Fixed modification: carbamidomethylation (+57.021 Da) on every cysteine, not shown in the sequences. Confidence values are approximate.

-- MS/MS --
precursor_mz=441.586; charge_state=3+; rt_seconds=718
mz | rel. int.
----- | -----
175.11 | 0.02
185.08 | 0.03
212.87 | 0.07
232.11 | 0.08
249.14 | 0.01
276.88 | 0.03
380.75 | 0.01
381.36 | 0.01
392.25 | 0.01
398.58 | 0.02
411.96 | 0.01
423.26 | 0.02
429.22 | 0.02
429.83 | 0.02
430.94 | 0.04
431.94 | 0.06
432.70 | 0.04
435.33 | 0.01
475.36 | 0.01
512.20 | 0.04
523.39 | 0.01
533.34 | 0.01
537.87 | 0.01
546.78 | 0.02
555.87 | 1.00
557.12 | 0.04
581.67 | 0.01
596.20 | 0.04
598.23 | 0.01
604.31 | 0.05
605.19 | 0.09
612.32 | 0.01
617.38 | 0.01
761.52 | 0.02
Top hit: IVSYVGGTDKKR
Confidence in the match: very strong
Runners-up: none close
Modified residues: none; Calculated monoisotopic mass: 1321.7354 Da; Share of listed intensity explained: 65%; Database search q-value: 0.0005; Taxon: Trichococcus patagoniensis; Residues whose order the peaks leave open: G6-R12
Peak assignments: 185.08 a2; 430.94 y8²⁺; 512.20 y9²⁺; 546.78 y10-H2O²⁺; 555.87 y10²⁺; 605.19 y11²⁺; 761.52 y7

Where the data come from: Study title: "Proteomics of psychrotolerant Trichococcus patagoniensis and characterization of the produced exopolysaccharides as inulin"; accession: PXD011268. This one is from Trichococcus patagoniensis. The protease used was trypsin. The mass spectrometer used was LTQ Orbitrap, with CID as the fragmentation method. Fragment m/z values are accurate only to about 0.5.